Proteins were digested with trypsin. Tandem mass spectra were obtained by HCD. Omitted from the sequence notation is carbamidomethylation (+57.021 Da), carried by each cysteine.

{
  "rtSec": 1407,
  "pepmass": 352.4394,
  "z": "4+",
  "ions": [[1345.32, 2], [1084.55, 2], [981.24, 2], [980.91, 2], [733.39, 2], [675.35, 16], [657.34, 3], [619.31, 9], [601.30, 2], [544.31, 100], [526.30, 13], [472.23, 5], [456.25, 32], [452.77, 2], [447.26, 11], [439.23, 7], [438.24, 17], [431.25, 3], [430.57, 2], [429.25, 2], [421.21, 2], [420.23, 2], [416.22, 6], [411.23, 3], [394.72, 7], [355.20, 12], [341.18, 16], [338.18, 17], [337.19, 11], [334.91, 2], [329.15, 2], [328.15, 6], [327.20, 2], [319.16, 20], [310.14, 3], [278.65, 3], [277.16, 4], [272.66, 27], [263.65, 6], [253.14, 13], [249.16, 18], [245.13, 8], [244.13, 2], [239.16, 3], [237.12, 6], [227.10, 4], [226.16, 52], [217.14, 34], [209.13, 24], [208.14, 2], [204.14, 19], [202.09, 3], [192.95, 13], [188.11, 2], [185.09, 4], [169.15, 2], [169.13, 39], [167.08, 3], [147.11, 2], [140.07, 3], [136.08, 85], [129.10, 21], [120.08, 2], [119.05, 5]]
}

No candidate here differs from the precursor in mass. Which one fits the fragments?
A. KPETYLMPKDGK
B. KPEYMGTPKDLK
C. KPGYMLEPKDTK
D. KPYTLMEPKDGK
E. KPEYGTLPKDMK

A, peptide KPETYLMPKDGK. Matches among the b and y ions: 13 for A, 3 for B, 2 for C, 7 for D and 3 for E.

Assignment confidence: very high
Interpreted peaks:
129.10 y1-H2O
136.08 imm Y
147.11 y1
204.14 y2
208.14 b2-H2O
209.13 b2-NH3
217.14 internal LM-CO
226.16 b2
227.10 internal PE
244.13 internal KD
245.13 internal LM
249.16 internal YL-CO
263.65 y5-H2O++
272.66 y5++
277.16 internal YL
310.14 internal PET-H2O
319.16 y3
327.20 a3
328.15 internal PET
337.19 b3-H2O
338.18 y6++
341.18 internal PKD
355.20 b3
394.72 y7++
429.25 y4-H2O
438.24 b4-H2O
447.26 y4
456.25 b4
472.23 internal MPKD
526.30 y5-H2O
544.31 y5
601.30 b5-H2O
619.31 b5
657.34 y6-H2O
675.35 y6